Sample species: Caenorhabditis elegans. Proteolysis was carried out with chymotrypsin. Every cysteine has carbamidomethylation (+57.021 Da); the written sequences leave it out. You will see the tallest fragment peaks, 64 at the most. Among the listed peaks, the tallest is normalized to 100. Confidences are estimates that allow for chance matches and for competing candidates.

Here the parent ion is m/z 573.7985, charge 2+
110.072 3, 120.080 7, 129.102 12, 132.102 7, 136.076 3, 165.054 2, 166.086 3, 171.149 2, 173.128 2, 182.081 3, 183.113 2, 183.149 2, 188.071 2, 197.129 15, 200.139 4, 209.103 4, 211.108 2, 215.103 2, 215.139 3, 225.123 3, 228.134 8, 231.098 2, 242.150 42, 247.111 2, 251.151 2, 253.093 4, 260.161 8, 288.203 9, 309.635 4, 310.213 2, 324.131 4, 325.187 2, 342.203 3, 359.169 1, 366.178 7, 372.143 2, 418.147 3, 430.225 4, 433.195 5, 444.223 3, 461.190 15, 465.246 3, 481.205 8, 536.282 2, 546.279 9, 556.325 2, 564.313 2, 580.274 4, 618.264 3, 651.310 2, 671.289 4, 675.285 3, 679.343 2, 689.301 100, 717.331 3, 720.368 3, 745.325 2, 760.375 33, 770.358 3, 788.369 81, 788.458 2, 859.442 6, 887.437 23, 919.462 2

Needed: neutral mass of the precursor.
Applying (m/z − 1.00728) × 2 yields 1145.582 Da.

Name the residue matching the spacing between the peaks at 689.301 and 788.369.
A difference of 99.068 is observed; it matches valine (V), residue mass 99.068.

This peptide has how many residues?
10 amino acid residues.

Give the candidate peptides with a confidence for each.
* AHDHIDVVQL - 99%

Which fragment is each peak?
132.10 = y1, 260.16 = y2, 209.10 = b2, 324.13 = b3, 461.19 = b4, 689.30 = b6, 788.37 = b7, 887.44 = b8, 444.22 = b8(2+), 242.15 = y2-H2O, 342.20 = y3-NH3, 671.29 = b6-H2O, 770.36 = b7-H2O, 433.20 = a4, 760.38 = a7, 859.44 = a8, 200.14 = int. VQ-CO, 215.10 = int. DV, 228.13 = int. VQ, 251.15 = int. HI, 253.09 = int. HD, 366.18 = int. DHI, 465.25 = int. HIDV, 481.21 = int. DHID, 110.07 = imm(H)